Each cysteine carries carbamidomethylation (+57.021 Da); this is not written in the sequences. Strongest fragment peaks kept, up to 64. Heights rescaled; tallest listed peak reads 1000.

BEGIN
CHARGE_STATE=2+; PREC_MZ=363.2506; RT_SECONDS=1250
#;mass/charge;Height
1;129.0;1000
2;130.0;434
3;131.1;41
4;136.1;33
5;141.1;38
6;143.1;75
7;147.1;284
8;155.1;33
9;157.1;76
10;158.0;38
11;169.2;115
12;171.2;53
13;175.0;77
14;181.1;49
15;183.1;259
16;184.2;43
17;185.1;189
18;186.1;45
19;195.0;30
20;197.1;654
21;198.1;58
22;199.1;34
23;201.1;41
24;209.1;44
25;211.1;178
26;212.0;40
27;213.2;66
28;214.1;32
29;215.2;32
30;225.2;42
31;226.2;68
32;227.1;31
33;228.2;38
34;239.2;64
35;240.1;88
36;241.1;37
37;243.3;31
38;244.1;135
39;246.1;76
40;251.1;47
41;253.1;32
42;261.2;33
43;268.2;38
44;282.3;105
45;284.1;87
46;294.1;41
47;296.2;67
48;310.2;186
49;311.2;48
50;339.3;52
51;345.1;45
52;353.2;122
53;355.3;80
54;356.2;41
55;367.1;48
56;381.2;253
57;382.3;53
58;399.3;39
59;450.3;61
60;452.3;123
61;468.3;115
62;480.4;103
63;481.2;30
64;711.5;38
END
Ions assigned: y1 +K (147.1), y2 +V (246.1), y3 +V (345.1), b2 +LV (213.2), b3 +A (284.1), b4 +P (381.2), b5 +V (480.4), y1-H2O (129.0), b2-H2O (195.0), a2 (185.1), a4 (353.2), a5 (452.3), b4 isotope (382.3), b5 isotope (481.2)
Possible sequences:
- LVAPVVK | 95%
Mods: none
Theoretical neutral mass: 724.4847 Da
Mass error: +2.7 ppm
Intensity explained: 37%
Bonds covered: 5 of 6
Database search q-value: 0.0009
Order not shown by the fragments: L1-V2

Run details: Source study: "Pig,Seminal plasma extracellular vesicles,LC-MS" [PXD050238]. The biological source of the sample is Sus scrofa domesticus. The sample: strain: Yorkshire; material: seminal plasma extracellular vesicles; extract: ultracentrifugation-isolated vesicles, urea lysis, FASP trypsin digest. Enzyme used for proteolysis: trypsin. Recorded with HCD fragmentation (instrument: Orbitrap Fusion). Fragment m/z values are accurate only to about 0.5.